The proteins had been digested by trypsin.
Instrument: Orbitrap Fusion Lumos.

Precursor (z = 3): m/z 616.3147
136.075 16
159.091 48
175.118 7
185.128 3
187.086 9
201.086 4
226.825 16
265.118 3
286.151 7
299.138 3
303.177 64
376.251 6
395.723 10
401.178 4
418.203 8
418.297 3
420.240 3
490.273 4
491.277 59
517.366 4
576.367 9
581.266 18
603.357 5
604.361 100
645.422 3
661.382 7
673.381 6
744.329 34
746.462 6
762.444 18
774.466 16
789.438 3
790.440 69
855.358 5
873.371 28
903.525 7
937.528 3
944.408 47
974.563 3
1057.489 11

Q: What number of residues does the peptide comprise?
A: Its length is 12 residues.

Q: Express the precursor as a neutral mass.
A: 1845.922 Da = 3 × (m/z − 1.00728).

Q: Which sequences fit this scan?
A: (+304.21)-ADLWLAEYYDQR (confidence 99%)

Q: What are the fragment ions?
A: 136.08 (immonium Y) | 159.09 (immonium W) | 175.12 (y1) | 185.13 (internal-LA) | 201.09 (internal-AE) | 286.15 (y2-NH3) | 303.18 (y2) | 376.25 (b1) | 401.18 (y3-NH3) | 418.20 (y3) | 491.28 (b2) | 576.37 (a3) | 581.27 (y4) | 604.36 (b3) | 744.33 (y5) | 762.44 (a4) | 790.44 (b4) | 855.36 (y6-H2O) | 873.37 (y6) | 903.53 (b5) | 944.41 (y7) | 974.56 (b6) | 1057.49 (y8)

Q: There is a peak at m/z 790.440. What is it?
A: m/z 790.440 is due to b4, that is, the first 4 residues (ADLW), charge 1+.

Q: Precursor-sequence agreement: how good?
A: Calc. m/z 616.3147, error 0.0 ppm.